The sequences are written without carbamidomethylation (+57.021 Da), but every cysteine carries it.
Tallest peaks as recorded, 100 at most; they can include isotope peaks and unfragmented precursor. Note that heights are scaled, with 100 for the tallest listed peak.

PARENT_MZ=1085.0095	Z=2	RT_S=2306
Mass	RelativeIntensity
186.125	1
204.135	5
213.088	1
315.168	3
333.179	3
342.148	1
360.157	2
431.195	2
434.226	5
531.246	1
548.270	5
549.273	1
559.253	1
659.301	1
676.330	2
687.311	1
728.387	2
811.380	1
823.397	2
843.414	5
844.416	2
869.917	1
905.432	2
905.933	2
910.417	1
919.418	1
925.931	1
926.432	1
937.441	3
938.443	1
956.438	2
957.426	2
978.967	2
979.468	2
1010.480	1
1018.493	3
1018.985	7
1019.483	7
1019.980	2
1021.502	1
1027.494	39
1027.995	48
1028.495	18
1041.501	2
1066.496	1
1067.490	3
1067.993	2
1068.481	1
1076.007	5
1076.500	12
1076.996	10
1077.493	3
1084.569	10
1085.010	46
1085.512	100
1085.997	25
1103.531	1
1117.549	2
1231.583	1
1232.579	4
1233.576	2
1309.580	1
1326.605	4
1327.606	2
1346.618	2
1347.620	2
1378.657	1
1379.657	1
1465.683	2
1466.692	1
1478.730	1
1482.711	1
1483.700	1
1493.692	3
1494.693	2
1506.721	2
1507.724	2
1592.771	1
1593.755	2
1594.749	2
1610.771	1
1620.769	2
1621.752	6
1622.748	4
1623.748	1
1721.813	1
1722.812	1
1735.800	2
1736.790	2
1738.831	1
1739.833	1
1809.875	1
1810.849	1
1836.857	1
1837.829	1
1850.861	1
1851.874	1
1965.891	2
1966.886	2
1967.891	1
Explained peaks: y2 = 204.135 | y3 = 333.179 | y4 = 434.226 | y5 = 548.270 | y6 = 676.330 | y7 = 823.397 | y8 = 937.441 | y9 = 1066.496 | y11 = 1326.605 | y12 = 1482.711 | y13 = 1610.771 | y14 = 1738.831 | y14^2+ = 869.917 | y15 = 1809.875 | y15^2+ = 905.432 | y16^2+ = 978.967 | y17^2+ = 1027.494 | b2 = 213.088 | b3 = 360.157 | b4 = 431.195 | b5 = 559.253 | b6 = 687.311 | b7 = 843.414 | b9 = 1103.531 | b10 = 1232.579 | b11 = 1346.618 | b12 = 1493.692 | b13 = 1621.752 | b13^2+ = 811.380 | b14 = 1735.800 | b15 = 1836.857 | b16 = 1965.891 | y2-H2O = 186.125 | y3-H2O = 315.168 | y5-NH3 = 531.246 | y6-NH3 = 659.301 | y11-NH3 = 1309.580 | y12-NH3 = 1465.683 | y13-H2O = 1592.771 | y13-NH3 = 1593.755 | y14-NH3 = 1721.813 | y17-H2O^2+ = 1018.493 | y17-NH3^2+ = 1018.985 | b3-H2O = 342.148 | b15-NH3^2+ = 910.417 | p-H2O^2+ = 1076.007 | p-NH3^2+ = 1076.500 | p^2+ = 1085.010 | internal PFAQQR = 728.387 | y5 isotope = 549.273 | b7 isotope = 844.416 | y15^2+ isotope = 905.933 | y8 isotope = 938.443 | y16^2+ isotope = 979.468 | y17-NH3^2+ isotope = 1019.483 | y17-NH3^2+ 2nd isotope = 1019.980 | y17^2+ isotope = 1027.995 | y17^2+ 2nd isotope = 1028.495 | p-NH3^2+ isotope = 1076.996 | p-NH3^2+ 2nd isotope = 1077.493 | p^2+ isotope = 1085.512 | b10 isotope = 1233.576 | y11 isotope = 1327.606 | b11 isotope = 1347.620 | y12-NH3 isotope = 1466.692 | b12 isotope = 1494.693 | y13-NH3 isotope = 1594.749 | b13 isotope = 1622.748 | b13 2nd isotope = 1623.748 | y14-NH3 isotope = 1722.812 | b14 isotope = 1736.790 | y14 isotope = 1739.833 | b16 isotope = 1966.886 | b16 2nd isotope = 1967.891
Proposed peptide: DPFAQQRPYENFQNTEGK
Estimated confidence: 0.99
Mods: none
Calculated mass: 2167.9923 Da
Explained intensity: 86%
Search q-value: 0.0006
Protein match: Receptor-interacting serine/threonine-protein kinase 1 (RIPK1, Q13546)
Residues: 418-435
Taxon: Homo sapiens
Residues the ladder does not order: P8-Y9, G17-K18

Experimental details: Sampled organism(s): Homo sapiens. Sample conditions: strain: HEK293T; material: cells; genotype: overexpression of Flag-tagged human RIPK1; treatment: anti-Flag pull-down of Flag-RIPK1; extract: anti-Flag immunoprecipitate, in-gel tryptic digest. Proteins were subjected to digestion with trypsin. Precursors were fragmented using HCD; instrument: Orbitrap Fusion.